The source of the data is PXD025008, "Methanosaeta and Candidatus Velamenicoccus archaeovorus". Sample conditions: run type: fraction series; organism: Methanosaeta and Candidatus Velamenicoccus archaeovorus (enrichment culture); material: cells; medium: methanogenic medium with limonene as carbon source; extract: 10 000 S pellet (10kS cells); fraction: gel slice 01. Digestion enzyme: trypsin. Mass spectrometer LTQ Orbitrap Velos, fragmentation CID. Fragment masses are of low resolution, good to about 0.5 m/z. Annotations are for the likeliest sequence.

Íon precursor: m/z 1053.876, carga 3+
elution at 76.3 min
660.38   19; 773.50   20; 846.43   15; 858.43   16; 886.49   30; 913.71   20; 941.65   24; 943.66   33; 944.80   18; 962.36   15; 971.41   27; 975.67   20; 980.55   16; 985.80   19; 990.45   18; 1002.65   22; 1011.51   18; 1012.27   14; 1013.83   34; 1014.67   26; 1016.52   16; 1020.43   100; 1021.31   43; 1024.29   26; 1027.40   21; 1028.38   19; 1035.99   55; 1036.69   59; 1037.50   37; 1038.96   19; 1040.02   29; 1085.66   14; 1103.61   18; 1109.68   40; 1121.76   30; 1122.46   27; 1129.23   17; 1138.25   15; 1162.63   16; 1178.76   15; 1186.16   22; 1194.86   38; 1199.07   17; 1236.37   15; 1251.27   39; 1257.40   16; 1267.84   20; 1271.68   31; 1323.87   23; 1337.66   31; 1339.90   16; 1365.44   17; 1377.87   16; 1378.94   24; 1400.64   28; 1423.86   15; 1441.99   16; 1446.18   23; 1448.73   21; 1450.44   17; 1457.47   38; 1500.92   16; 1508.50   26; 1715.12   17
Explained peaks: 773.50 [y7], 943.66 [y9], 1715.12 [y16], 858.43 [y16(2+)], 1020.43 [y19(2+)], 1186.16 [y23(2+)], 846.43 [b9], 1121.76 [b12], 1400.64 [b28(2+)], 1103.61 [b12-H2O], 660.38 [b7 or y6], 944.80 [y9 iso1]
Top hit: LSTSVGDEGGFAPNLQSNEEALGLIIDAITK
Certainty: 0.90
Elemental formula: C137H223N35O50
Calculated monoisotopic mass: 3158.5983 Da
Cleavages seen: 7 of 30
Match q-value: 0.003
Precursor neutral mass: 3158.606 Da
Order not shown by the fragments: L1-E8, G10-A12, P13-L15, Q16-L22, G23-L24, I25-A28, I29-K31